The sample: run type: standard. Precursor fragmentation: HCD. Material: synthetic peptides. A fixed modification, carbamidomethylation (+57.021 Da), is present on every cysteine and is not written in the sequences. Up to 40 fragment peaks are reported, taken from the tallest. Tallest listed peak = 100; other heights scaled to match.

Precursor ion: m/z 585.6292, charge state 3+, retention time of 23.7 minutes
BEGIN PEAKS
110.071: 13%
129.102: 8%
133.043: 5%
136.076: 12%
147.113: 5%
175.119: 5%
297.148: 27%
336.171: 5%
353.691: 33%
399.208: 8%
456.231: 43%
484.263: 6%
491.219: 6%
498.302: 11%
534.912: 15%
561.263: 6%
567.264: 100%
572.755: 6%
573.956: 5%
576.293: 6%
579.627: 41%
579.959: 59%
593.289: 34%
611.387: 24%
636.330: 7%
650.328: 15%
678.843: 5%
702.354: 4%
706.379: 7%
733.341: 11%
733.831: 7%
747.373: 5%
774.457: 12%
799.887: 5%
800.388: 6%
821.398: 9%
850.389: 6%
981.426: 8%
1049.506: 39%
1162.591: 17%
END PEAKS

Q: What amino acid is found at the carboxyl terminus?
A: It is arginine (R).

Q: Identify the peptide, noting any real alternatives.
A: REVILYCDLHGHSR
ID confidence: 99%
Alternative assignments: none in contention

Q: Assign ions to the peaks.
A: H immonium 110.071; C(cam) immonium 133.043; Y immonium 136.076; y1 175.119; y5²⁺ 297.148; y6²⁺ 353.691; y3 399.208; y4 456.231; y8²⁺ 491.219; b4 498.302; y9²⁺ 572.755; prec-H2O³⁺ 579.627; prec-NH3³⁺ 579.959; y5 593.289; b5 611.387; b10²⁺ 650.328; b11²⁺ 678.843; y6 706.379; b12²⁺ 747.373; b6 774.457; y13²⁺ 799.887; y13²⁺ isotope 800.388; y7 821.398; y8 981.426; b8 1049.506; b9 1162.591

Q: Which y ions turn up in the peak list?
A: y1, y3, y4, y5, y6, y7, y8, y9 and y13.